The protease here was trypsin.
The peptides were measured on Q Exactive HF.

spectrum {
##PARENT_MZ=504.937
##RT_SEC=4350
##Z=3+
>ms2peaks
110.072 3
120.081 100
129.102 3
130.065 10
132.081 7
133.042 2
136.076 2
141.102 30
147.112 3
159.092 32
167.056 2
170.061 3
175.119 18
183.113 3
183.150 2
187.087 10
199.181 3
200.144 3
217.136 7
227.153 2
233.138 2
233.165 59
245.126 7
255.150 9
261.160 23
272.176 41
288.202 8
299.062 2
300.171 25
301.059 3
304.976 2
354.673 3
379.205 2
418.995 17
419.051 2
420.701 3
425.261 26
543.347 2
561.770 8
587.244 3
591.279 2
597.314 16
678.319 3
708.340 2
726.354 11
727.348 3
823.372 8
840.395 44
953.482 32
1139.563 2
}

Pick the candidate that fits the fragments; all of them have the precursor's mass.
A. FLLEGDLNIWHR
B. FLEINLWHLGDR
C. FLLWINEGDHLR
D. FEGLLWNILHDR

C - FLLWINEGDHLR. Totals of matched b and y ions: 4 for A, 3 for B, 10 for C and 2 for D.

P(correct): 0.99
Peak identities: H immonium 110.072, F immonium 120.081, W immonium 159.092, y1 175.119, a2 233.165, b2 261.160, internal-LW-CO 272.176, y2 288.202, internal-LW 300.171, y6-H2O²⁺ 354.673, y7²⁺ 420.701, y3 425.261, y9-NH3²⁺ 561.770, y5 597.314, y6-H2O 708.340, y6 726.354, y7-NH3 823.372, y7 840.395, y8 953.482, y9 1139.563